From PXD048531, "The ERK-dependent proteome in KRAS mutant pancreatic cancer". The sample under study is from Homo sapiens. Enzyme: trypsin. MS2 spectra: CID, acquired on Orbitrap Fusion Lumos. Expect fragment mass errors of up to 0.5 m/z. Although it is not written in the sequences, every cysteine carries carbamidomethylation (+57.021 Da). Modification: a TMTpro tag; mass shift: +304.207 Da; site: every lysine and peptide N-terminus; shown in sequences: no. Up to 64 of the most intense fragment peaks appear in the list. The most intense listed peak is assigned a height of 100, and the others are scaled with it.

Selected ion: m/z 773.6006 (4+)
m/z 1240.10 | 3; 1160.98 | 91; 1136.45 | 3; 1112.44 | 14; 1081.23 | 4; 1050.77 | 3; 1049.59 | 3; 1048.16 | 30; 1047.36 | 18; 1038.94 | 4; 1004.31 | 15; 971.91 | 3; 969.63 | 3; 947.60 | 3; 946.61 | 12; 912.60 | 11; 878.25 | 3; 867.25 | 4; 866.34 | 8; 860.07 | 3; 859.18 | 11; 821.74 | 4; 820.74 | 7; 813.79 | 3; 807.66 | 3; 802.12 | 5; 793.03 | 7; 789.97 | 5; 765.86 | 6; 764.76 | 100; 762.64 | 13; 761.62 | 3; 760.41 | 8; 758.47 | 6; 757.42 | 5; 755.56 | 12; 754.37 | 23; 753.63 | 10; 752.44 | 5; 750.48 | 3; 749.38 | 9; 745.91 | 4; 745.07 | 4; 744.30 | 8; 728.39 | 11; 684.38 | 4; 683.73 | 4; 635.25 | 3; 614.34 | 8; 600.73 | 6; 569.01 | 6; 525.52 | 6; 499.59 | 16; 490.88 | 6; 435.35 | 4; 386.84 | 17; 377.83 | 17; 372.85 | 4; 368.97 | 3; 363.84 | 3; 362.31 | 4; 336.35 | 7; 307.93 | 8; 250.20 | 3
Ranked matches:
- GHDGTPESDCFAFTESHYNAELFR, 0.99
Formula: C129[13C]7H192N34[15N]2O45S; Theoretical neutral mass: 3090.3739 Da; Precursor mass error: -0.2 ppm; Share of listed intensity explained: 41%; Cleavages seen: 14 of 23; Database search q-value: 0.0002; Organism: Homo sapiens; Order not fixed by the main ion series: H2-D3, F13-S16, N19-R24
Peak annotations: y6 at 749.38, y7 at 912.60, y8 at 1049.59, y12²⁺ at 757.42, y13²⁺ at 793.03, y14²⁺ at 866.34, y15²⁺ at 946.61, y16²⁺ at 1004.31, y17²⁺ at 1047.36, y18²⁺ at 1112.44, y19²⁺ at 1160.98, b1 at 362.31, b3 at 614.34, b4²⁺ at 336.35, b5²⁺ at 386.84, b12²⁺ at 789.97, b11²⁺ or b5-H2O at 754.37, y6 13C at 750.48